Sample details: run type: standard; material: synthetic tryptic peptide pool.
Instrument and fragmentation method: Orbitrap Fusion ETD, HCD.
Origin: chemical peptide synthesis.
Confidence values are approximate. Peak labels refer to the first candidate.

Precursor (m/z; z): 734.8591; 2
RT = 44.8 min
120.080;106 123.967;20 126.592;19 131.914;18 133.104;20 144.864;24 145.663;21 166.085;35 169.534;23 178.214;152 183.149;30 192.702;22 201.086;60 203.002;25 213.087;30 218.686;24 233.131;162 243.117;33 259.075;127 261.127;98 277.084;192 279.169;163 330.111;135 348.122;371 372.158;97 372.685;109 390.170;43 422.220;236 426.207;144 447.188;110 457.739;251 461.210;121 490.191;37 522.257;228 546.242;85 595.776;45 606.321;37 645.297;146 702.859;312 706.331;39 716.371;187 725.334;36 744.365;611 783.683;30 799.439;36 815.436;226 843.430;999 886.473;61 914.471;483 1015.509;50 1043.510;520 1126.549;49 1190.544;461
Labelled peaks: imm F (120.080); y1 (166.085); int AE (201.086); int M(ox)L-CO (233.131); int EM(ox)-H2O (259.075); int M(ox)L (261.127); int EM(ox) (277.084); y2 (279.169); int AEM(ox)-H2O (330.111); int AEM(ox) (348.122); int EM(ox)L-H2O (372.158); b7 2+ (372.685); int EM(ox)L (390.170); b8 2+ (422.220); y3 (426.207); int VAEM(ox) (447.188); b9 2+ (457.739); b10 2+ (522.257); b11 2+ (595.776); b6 (645.297); p-CH4SO 2+ (702.859); a7 (716.371); b7 (744.365); a8 (815.436); b8 (843.430); a9 (886.473); b9 (914.471); a10 (1015.509); b10 (1043.510); b11-CH4SO (1126.549); b11 (1190.544)
Best match: DRSSAQVVAEM(ox)LF
Confidence: high, 99%
Alternative assignments: nothing close
Mods: oxidation on M11
Calculated monoisotopic mass: 1467.7028 Da
Mass error: +0.6 ppm
Backbone bonds with an ion: 7 of 12
Neutral mass: 1467.704 Da
Peptide ends: one end was not made by the enzyme
Order not fixed by the main ion series: D1-Q6